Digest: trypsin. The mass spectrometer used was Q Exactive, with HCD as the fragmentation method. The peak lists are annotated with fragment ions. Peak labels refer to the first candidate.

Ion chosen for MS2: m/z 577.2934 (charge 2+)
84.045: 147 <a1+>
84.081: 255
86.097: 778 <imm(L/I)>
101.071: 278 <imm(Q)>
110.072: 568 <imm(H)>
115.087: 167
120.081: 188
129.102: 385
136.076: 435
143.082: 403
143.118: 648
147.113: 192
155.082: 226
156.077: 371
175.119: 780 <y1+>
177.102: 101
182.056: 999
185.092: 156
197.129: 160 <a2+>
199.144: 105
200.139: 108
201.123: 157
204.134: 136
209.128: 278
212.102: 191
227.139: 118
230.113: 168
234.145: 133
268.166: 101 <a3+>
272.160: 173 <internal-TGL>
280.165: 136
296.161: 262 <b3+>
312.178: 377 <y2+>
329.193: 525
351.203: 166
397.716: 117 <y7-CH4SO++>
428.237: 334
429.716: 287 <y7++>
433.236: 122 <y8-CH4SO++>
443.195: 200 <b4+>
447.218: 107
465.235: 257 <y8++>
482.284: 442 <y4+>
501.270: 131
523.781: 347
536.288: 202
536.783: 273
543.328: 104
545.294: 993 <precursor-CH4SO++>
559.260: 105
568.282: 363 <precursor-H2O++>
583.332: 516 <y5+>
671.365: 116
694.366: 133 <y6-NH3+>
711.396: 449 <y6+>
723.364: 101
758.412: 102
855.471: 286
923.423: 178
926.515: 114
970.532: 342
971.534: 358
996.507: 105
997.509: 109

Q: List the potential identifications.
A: [-17.0265]-QLAM[+15.9949]QTGLHR
Posterior probability: 0.99

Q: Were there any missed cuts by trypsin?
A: No missed cleavages.